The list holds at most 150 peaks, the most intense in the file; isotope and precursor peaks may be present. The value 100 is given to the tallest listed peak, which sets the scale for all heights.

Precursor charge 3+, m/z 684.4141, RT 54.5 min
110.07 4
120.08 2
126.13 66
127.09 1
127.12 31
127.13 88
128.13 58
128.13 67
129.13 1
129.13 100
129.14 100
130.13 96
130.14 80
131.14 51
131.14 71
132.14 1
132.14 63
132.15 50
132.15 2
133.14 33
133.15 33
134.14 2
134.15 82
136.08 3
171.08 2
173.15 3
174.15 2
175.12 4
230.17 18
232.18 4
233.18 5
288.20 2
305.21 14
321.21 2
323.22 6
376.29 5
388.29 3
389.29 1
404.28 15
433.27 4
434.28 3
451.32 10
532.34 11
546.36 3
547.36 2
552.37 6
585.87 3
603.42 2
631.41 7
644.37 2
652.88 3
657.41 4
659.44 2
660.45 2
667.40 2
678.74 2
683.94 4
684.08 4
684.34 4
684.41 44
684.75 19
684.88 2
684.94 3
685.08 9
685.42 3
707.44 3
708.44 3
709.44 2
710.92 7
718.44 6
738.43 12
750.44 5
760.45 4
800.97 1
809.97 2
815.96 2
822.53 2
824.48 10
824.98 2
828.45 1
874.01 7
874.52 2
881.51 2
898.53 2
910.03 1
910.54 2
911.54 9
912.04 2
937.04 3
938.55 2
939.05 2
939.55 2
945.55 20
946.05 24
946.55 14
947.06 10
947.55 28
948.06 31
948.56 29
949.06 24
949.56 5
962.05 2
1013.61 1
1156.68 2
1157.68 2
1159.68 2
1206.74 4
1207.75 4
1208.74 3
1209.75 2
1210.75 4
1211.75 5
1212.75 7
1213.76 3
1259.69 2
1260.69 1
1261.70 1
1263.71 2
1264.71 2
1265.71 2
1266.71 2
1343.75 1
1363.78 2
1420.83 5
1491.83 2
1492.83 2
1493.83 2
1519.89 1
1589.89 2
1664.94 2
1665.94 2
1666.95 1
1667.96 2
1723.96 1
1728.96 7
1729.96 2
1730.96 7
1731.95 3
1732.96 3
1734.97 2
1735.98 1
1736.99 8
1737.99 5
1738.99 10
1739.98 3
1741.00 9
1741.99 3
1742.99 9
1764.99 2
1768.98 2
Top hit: [TMTpro]-VQVSYK[TMTpro]GETK[TMTpro]
Confidence in the match: 99%
Alternative assignments: none
Backbone bonds with an ion: 8 of 9 | From protein: Heat shock 70 kDa protein 1A (HSPA1A, P0DMV8) | Protein positions: 103-112 | Organism: Homo sapiens | Precursor neutral mass: 2050.220 Da | Order not fixed by the main ion series: G7-E8
Fragment ions: 451.32 y1, 552.37 y2, 738.43 y4, 585.87 y5(2+), 667.40 y6(2+), 1420.83 y7, 710.92 y7(2+), 1519.89 y8, 760.45 y8(2+), 824.48 y9(2+), 404.28 b1, 532.34 b2, 631.41 b3, 718.44 b4, 881.51 b5, 657.41 b6(2+), 750.44 b8(2+), 800.97 b9(2+), 815.96 y9-NH3(2+), 376.29 a1, 603.42 a3, 678.74 prec-NH3(3+), 136.08 imm Y, 305.21 cleaved tag, 126.13 tag reporter, 127.12 tag reporter, 127.13 tag reporter, 128.13 tag reporter, 128.13 tag reporter, 129.13 tag reporter, 129.13 tag reporter, 129.14 tag reporter, 130.13 tag reporter, 130.14 tag reporter, 131.14 tag reporter, 131.14 tag reporter, 132.14 tag reporter, 132.14 tag reporter, 132.15 tag reporter, 132.15 tag reporter, 133.14 tag reporter, 133.15 tag reporter, 134.14 tag reporter, 134.15 tag reporter, 824.98 y9(2+) isotope

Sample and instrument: Sample organism: Homo sapiens. The sample was digested using trypsin. These are HCD spectra acquired on Orbitrap Exploris 480.